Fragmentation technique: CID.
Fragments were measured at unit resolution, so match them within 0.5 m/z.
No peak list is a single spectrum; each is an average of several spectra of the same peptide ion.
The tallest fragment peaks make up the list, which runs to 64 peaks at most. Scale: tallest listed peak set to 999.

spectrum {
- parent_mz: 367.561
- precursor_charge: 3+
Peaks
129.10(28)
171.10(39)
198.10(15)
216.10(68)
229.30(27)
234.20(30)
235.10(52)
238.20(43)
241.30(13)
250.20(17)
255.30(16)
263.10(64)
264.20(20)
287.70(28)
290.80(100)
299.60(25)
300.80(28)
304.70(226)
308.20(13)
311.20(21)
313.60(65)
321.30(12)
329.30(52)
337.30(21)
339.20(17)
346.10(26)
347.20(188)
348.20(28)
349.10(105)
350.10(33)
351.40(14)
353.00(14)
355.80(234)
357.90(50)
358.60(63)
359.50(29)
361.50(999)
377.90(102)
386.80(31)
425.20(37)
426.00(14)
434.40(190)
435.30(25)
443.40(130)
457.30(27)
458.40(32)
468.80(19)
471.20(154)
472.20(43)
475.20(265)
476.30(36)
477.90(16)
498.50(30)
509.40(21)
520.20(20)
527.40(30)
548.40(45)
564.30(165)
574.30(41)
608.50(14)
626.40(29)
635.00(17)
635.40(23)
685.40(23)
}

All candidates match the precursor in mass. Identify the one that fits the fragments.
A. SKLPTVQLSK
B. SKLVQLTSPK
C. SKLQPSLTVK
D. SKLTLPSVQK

A, which is SKLPTVQLSK.

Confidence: near certain, 99%
Explained peaks: y(2) +SK = 234.20, y(3) +L = 347.20, y(4) +Q = 475.20, y(5) +V = 574.30, y(5)²⁺ = 287.70, y(7)²⁺ +PT = 386.80, y(8)²⁺ +L = 443.40, b(5) = 527.40, b(6) +V = 626.40, y(1)-H2O = 129.10, b(3)-H2O = 311.20, b(6)-H2O²⁺ = 304.70, b(7)²⁺ or y(7)-H2O²⁺ = 377.90, b(8)²⁺ or y(8)-H2O²⁺ = 434.40, parent-H2O³⁺ = 361.50, y(4) M+1 = 476.30